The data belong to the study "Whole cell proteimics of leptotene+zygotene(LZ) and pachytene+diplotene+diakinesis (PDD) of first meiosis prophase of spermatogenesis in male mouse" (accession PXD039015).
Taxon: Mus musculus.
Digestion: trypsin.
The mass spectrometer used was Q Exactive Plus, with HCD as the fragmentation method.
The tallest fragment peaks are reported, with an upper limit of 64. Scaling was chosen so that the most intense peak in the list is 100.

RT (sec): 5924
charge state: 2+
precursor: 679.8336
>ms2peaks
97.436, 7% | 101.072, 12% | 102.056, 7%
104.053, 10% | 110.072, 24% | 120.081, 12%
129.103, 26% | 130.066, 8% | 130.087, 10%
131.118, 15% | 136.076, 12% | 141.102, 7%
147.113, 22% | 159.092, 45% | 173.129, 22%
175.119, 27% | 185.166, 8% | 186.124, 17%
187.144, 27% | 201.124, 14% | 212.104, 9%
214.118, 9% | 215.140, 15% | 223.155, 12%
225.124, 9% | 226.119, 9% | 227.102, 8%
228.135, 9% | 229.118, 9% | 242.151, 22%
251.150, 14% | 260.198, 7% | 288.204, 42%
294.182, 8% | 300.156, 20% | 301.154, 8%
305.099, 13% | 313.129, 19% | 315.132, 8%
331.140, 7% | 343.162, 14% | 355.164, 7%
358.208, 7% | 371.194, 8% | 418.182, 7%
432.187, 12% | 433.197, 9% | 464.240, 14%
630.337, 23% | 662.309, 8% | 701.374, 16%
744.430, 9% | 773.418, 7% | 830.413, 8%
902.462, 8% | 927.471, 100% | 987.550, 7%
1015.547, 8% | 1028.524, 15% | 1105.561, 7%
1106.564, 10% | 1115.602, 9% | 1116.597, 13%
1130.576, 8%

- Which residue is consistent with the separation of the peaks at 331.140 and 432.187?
  The observed gap, 101.047, agrees with the residue mass of threonine (T), 101.048.

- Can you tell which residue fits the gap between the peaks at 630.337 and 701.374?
  Between the peaks lies a gap of 71.037, matching alanine (A), for which the residue mass is 71.037.

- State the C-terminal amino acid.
  Arginine, written R.

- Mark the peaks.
  102.056 (immonium E) | 120.081 (immonium F) | 159.092 (immonium W) | 175.119 (y1) | 226.119 (int. APG) | 313.129 (b3-H2O) | 331.140 (b3) | 355.164 (int. EAPG) | 432.187 (b4) | 464.240 (y9++) | 630.337 (y6) | 701.374 (y7) | 830.413 (y8) | 927.471 (y9) | 1028.524 (y10)

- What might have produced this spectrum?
  GSWTPEAPGFGPR (secure)

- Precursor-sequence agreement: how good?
  The calculated value is m/z 679.8280, and the resulting error is +8.2 ppm.

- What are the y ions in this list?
  y1, y6, y7, y8, y9 and y10.

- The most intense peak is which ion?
  Identity of m/z 927.471: y9 - the last 9 residues (PEAPGFGPR), charge 1+.

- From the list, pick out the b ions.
  b3 and b4.